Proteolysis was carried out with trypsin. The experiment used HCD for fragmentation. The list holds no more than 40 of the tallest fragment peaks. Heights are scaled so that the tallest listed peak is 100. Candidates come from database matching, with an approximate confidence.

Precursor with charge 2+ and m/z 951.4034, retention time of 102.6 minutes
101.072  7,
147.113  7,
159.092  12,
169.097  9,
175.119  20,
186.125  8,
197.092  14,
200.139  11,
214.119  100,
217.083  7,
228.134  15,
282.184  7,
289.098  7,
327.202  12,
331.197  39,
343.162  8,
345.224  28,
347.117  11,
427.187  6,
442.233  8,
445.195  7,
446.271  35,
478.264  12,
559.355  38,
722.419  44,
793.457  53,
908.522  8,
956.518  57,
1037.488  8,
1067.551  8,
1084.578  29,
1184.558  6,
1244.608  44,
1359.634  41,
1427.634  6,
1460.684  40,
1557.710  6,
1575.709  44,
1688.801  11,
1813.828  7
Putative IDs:
- WC[Carbamidomethyl]QDQFDDESLFPSK (90%)
PTMs: carbamidomethylation on C2 | Chemical formula: C84H116N20O29S | Monoisotopic mass: 1900.7938 Da | Precursor error: -0.8 ppm | Backbone bonds with an ion: 7 of 14 | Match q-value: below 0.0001 | Precursor neutral mass: 1900.792 Da | Order not fixed by the main ion series: W1-C2, D4-Q5, D7-L11, P13-S14
Peaks accounted for: y3 331.197, imm. W 159.092, y4 478.264, b2 347.117, y9 1037.488, imm. Q 101.072, y1 147.113, y12 1427.634, y10 1184.558